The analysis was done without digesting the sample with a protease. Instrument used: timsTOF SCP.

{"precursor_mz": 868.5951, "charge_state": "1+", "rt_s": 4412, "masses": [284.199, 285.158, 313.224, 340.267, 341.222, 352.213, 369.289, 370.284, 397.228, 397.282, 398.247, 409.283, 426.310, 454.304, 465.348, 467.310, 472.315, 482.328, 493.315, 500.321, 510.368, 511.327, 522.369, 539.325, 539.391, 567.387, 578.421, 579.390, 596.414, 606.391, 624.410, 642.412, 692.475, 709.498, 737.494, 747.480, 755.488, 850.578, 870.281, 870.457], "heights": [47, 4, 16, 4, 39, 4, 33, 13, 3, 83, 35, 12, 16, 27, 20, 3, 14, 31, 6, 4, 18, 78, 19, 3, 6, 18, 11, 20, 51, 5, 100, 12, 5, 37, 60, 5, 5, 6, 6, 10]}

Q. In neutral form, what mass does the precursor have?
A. A neutral mass of 867.588 Da follows from (m/z − 1.00728) × 1.

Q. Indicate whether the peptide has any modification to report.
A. Negative.

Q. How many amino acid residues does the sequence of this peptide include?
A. It contains 9 residues.

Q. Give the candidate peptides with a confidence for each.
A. {"ILGILGGIL": "85%", "LIGINLIL": "10%"}

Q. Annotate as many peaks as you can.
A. {"284.199": "b(3)", "341.222": "y(4)-H2O", "369.289": "a(4)", "397.282": "b(4)", "472.315": "y(5)", "510.368": "b(5)", "539.391": "a(6)", "567.387": "b(6)", "596.414": "a(7)", "624.410": "b(7)", "642.412": "y(7)", "709.498": "a(8)", "737.494": "b(8)", "850.578": "parent-H2O"}

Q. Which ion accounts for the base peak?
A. For m/z 624.410, the assignment is b(7): the first 7 residues (ILGILGG), charge 1+.

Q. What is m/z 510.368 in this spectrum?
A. The peak at m/z 510.368 comes from b(5), that is, the first 5 residues (ILGIL), charge 1+.

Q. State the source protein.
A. Cadherin-1 (CDH1, P12830), residues 710 to 718.

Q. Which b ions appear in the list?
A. b3, b4, b5, b6, b7 and b8.